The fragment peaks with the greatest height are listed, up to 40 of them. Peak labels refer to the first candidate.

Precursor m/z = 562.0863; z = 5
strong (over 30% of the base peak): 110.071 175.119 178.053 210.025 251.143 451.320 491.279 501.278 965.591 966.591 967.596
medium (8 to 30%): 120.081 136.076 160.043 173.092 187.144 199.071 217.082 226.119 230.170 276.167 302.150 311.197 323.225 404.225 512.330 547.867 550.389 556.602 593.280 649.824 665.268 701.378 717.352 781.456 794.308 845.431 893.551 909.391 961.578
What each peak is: 175.12: y1 | 276.17: y2 | 404.23: y3 | 501.28: y4 | 251.14: y4^2 | 717.35: y6 | 701.38: b10^2 | 845.43: b13^2 | 110.07: immonium H
Peptide candidates: {"IISSHGC(+57.02)K(+304.21)VDNSSLTGESEPQTR": "fairly high, 90%"}
Elemental formula: C109[13C]7H193N33[15N]2O43S
Monoisotopic mass: 2805.3888 Da
Share of listed intensity explained: 27%
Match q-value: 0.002
Source protein: Sodium/potassium-transporting ATPase subunit alpha-2 (Atp1a2, Q6PIE5)
Position in protein: 203-225
Precursor neutral mass: 2805.395 Da
Order not fixed by the main ion series: I1-D10, N11-S13, L14-E17, S18-E19

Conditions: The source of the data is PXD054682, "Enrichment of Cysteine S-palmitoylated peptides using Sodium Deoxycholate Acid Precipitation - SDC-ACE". Species in the dataset: Acyrthosiphon pisum and Mus musculus. The study introduces SDC-ACE, an enrichment method for S-palmitoylated peptides based on their co-precipitation with sodium deoxycholate under acidic conditions. It is applied to mouse brain, to six mouse tissues compared by TMTpro labelling, and to brains of diabetic db/db mice versus wild type. Conditions of this sample: material: tissue membrane protein fraction (pooled TMT mix of six tissues); tmt channels: kidney, heart, brain, liver, brown adipose tissue, white adipose tissue (2 replicates each), tissue mixture; extract: SDC-ACE enriched de-palmitoylated peptides; method: TMTpro labelling, high pH RP fractionation, Orbitrap Exploris 480, HCD; fraction: high pH fraction 04. Digestion: trypsin. Precursor fragmentation: HCD.